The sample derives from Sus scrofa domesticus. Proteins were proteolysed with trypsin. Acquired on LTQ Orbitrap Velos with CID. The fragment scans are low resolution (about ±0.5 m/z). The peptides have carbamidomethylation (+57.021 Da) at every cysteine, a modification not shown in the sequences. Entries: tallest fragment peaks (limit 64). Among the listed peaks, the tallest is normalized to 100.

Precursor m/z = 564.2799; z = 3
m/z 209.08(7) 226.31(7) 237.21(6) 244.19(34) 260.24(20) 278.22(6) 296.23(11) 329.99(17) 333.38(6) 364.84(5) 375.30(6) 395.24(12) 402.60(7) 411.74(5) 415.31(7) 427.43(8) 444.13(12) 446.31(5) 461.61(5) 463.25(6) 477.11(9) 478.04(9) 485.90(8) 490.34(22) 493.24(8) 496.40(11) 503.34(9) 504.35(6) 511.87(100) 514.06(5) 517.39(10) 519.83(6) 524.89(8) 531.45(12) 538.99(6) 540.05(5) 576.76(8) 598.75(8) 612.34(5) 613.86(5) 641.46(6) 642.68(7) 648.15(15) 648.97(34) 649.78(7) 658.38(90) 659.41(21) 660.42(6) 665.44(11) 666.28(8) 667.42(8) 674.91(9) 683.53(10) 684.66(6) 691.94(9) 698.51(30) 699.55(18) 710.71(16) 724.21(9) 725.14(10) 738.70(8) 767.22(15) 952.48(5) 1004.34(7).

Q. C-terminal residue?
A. Lysine, written K.

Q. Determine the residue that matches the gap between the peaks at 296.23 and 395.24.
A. Delta = 99.01; match: valine (V) (residue mass 99.07).

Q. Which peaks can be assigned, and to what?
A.
244.19,y2
278.22,b3-H2O
296.23,b3
329.99,y6²⁺
395.24,b4
444.13,b8²⁺
477.11,y8²⁺
496.40,b5
511.87,y13³⁺
517.39,b9²⁺
641.46,y6-NH3
648.97,y11²⁺
658.38,y6
659.41,y6 M+1
698.51,y12²⁺
724.21,b13²⁺
767.22,y13²⁺
952.48,y8

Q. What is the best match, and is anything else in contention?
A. ASHVTKDM[Oxidation]FPGPYPK (prob. 99%)

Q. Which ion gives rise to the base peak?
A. Peak at m/z 511.87, assigned y13³⁺: the last 13 residues (HVTKDMFPGPYPK), charge 3+.

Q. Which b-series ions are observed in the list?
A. b3, b4, b5, b8, b9 and b13.